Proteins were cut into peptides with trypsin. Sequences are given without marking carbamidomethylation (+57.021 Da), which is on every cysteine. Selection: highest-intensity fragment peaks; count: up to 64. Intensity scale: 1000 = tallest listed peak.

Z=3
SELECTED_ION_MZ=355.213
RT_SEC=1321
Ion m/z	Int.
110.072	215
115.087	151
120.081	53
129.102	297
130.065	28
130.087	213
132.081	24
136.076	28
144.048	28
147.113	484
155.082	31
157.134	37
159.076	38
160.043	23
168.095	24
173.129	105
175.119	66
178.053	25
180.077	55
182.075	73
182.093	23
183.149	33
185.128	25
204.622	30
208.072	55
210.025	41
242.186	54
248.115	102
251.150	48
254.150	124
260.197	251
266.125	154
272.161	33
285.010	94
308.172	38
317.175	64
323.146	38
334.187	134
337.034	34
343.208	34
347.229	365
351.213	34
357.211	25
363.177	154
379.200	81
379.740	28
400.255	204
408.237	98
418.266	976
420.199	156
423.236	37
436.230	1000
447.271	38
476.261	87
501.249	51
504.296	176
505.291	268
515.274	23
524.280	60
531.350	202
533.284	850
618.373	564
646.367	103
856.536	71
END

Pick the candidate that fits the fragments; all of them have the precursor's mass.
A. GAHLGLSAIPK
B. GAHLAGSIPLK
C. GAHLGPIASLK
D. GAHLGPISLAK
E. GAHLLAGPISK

Candidate C: GAHLGPIASLK.

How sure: 99%
Fragment ions:
Imm-H 110.072
y1-H2O 129.102
y1-NH3 130.087
y1 147.113
internal GP 155.082
internal IA-CO 157.134
internal AS 159.076
internal IA 185.128
y2-H2O 242.186
b3-H2O 248.115
internal HL 251.150
internal IAS-H2O 254.150
y2 260.197
b3 266.125
internal IAS 272.161
internal HLG 308.172
y3 347.229
y4-H2O 400.255
a5 408.237
y4 418.266
b5 436.230
a6 505.291
b6-H2O 515.274
y5 531.350
b6 533.284
a7 618.373
b7 646.367